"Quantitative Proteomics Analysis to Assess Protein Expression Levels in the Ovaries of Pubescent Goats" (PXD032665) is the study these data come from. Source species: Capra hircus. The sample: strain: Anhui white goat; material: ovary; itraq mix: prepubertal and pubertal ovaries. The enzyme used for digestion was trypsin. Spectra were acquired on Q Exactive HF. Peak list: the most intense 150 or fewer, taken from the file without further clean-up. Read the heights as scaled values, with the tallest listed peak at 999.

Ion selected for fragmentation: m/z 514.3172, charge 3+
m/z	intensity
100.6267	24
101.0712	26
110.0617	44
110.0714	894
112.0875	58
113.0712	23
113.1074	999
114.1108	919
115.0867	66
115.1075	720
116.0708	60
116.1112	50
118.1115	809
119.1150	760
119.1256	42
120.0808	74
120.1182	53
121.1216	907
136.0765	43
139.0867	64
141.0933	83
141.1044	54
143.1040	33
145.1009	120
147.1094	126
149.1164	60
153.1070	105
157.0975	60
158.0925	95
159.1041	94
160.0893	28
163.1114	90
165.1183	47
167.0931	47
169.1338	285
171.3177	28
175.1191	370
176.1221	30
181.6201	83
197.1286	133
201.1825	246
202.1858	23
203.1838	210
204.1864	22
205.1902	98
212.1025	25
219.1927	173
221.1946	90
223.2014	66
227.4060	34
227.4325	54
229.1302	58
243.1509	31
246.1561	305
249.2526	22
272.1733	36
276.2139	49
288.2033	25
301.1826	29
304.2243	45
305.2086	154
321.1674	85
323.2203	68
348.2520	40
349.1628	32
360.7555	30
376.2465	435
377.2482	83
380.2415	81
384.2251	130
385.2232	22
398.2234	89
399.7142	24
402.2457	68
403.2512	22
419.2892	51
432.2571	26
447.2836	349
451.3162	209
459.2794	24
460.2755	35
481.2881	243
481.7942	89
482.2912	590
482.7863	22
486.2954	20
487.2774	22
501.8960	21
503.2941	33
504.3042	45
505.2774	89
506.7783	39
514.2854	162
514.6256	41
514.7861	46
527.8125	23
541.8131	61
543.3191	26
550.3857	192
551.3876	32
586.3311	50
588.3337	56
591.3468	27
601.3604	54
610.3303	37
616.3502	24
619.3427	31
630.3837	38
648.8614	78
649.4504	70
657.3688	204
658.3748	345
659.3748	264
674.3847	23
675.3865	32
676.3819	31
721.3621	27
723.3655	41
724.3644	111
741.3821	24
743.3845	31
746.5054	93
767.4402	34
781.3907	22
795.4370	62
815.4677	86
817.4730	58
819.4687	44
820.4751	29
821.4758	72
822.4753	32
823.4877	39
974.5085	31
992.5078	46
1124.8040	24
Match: (+304.21)-AAPGGHPVVK(+304.21)
Chance of being right: 99%
Lower-ranked matches: none found
Error: -3.2 ppm | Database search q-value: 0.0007 | Neutral mass: 1539.930 Da
Interpreted peaks: 110.07 -> imm(H), 113.11 -> reporter ion, 114.11 -> reporter ion, 115.11 -> reporter ion, 116.11 -> reporter ion, 118.11 -> reporter ion, 119.12 -> reporter ion, 120.12 -> reporter ion, 121.12 -> reporter ion, 212.10 -> int(PGG), 305.21 -> whole tag, 348.25 -> a1, 349.16 -> int(PGGH), 376.25 -> b1, 377.25 -> b1 iso1, 398.22 -> b6++, 419.29 -> a2, 447.28 -> b2, 451.32 -> y1, 487.28 -> b8-H2O++, 550.39 -> y2, 551.39 -> y2 iso1, 601.36 -> b4, 630.38 -> a5, 649.45 -> y3, 658.37 -> b5, 659.37 -> b5 iso1, 746.51 -> y4, 767.44 -> a6, 795.44 -> b6